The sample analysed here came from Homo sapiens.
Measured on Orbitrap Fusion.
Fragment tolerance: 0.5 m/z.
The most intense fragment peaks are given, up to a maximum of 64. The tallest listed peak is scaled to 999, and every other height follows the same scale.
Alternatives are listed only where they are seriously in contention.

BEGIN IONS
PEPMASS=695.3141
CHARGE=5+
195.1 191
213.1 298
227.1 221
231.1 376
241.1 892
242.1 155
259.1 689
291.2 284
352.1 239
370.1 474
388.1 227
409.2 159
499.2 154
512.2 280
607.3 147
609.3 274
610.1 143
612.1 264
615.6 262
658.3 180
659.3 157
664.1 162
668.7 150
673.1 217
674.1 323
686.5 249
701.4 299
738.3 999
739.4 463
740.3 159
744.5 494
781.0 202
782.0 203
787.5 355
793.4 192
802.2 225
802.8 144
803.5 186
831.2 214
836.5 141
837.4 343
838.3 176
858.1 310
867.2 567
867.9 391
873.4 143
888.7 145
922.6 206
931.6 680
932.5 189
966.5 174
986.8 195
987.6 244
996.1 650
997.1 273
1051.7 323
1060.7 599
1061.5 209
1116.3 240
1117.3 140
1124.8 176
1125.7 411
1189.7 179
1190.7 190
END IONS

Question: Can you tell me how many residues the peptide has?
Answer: The peptide is 27 residues long.

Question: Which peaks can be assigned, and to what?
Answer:
291.2,y2
686.5,y5
867.2,y13²⁺
931.6,y14²⁺
996.1,y15²⁺
1060.7,y16²⁺
1189.7,y18²⁺
512.2,b4
609.3,b5
738.3,b6
837.4,b7
966.5,b8
922.6,y14-H2O²⁺
739.4,b6 13C
838.3,b7 13C

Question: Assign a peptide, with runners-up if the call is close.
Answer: MK[+8.0142]DEPEVEEEEEEEEEEEK[+8.0142]EK[+8.0142]EEHEK[+8.0142]K[+8.0142]
Posterior probability: 99%

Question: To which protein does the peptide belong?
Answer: Kanadaptin (SLC4A1AP, Q9BWU0), residues 587 to 613.